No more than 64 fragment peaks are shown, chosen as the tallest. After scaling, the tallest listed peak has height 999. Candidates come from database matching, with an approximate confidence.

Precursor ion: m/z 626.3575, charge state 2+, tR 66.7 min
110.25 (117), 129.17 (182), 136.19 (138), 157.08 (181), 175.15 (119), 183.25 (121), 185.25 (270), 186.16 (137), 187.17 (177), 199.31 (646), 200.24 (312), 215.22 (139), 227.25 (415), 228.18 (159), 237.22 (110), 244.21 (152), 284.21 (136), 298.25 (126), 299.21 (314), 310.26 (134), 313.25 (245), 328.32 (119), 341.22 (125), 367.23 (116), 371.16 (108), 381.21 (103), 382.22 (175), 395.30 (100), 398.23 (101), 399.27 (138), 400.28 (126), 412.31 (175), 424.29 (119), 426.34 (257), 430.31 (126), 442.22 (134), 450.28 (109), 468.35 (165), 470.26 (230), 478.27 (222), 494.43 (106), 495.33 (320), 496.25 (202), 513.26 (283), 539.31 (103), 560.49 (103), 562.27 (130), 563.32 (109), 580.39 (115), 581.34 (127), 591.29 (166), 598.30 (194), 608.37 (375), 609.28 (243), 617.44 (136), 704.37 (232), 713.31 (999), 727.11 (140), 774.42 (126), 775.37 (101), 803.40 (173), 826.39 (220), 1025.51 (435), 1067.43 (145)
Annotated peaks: y2 +PK = 244.21; y3 +W = 430.31; y6 +PGE = 713.31; y7 +I = 826.39; y9 +AQ = 1025.51; y9++ = 513.26; b2 +LI = 227.25; b3 +A = 298.25; b4 +Q = 426.34; b5 +I = 539.31; y5-H2O = 598.30; a2 = 199.31; a4 = 398.23; a6 = 608.37; precursor-H2O++ = 617.44
First choice: LIAQIPGEWPK, 99%
Modified residues: none
Monoisotopic mass: 1250.7023 Da
Precursor error: -1.5 ppm
Bond coverage: 6 of 10
Neutral mass: 1250.700 Da

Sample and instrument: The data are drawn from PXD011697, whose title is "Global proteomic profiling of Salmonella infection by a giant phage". The sample is from Salmonella phage SPN3US. Conditions of this sample: material: cells; medium: M9CA medium with glucose. Proteins were cut into peptides with trypsin. The experiment used Orbitrap Fusion Lumos as its mass spectrometer. Low-resolution MS/MS; allow 0.5 m/z on fragment masses.